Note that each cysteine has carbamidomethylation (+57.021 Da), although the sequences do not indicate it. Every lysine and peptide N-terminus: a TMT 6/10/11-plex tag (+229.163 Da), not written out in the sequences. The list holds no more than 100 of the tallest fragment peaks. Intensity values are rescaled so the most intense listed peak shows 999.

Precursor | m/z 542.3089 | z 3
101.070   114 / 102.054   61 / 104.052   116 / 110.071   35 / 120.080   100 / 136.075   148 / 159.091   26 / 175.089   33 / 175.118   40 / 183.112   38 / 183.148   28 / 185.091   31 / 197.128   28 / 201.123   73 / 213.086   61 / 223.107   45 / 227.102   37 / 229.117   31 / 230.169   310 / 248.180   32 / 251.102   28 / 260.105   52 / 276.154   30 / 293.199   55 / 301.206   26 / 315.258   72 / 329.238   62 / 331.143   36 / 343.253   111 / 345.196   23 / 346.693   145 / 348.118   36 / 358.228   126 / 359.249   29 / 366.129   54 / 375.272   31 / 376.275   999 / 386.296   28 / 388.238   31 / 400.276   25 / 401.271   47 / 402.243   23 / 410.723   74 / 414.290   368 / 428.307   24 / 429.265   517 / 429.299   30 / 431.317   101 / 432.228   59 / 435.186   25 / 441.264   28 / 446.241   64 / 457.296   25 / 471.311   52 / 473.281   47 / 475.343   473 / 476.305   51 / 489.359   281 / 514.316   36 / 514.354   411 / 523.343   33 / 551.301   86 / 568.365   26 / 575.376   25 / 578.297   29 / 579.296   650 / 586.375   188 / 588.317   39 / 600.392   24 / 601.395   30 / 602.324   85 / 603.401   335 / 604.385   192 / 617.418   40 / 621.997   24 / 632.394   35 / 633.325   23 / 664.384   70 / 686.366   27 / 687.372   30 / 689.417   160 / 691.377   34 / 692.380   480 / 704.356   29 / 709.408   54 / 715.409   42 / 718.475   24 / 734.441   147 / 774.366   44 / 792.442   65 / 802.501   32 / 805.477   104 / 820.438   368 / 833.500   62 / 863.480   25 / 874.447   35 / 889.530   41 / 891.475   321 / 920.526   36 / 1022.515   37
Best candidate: DSFLQAMQVK, probability 99%
Mods: only the fixed ones
Elemental formula: C67[13C]8H123N15[15N]2O20S
Monoisotopic mass: 1623.9060 Da
Matched intensity: 51%
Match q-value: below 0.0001
Residues whose order the peaks leave open: none
Explained peaks:
mz,ion
101.070,Imm-Q
104.052,Imm-M
120.080,Imm-F
230.169,tag ion
260.105,int(MQ)
331.143,int(QAM)
345.196,b1
359.249,y1-NH3
376.275,y1
432.228,b2
475.343,y2
551.301,a3
579.296,b3
586.375,y3-NH3
603.401,y3
664.384,a4
692.380,b4
734.441,y4
792.442,a5
805.477,y5
820.438,b5
863.480,a6
874.447,b6-NH3
891.475,b6
1022.515,b7

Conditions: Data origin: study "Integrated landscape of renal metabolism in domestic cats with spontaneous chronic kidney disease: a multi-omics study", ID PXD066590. Origin (species): Felis catus. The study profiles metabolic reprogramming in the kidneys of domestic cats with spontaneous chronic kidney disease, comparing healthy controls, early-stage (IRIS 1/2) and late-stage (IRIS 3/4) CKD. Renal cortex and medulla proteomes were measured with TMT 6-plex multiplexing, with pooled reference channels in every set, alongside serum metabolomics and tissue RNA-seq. Experimental condition: material: kidney cortex. Digest: trypsin. The experiment used Orbitrap Fusion Lumos as its mass spectrometer.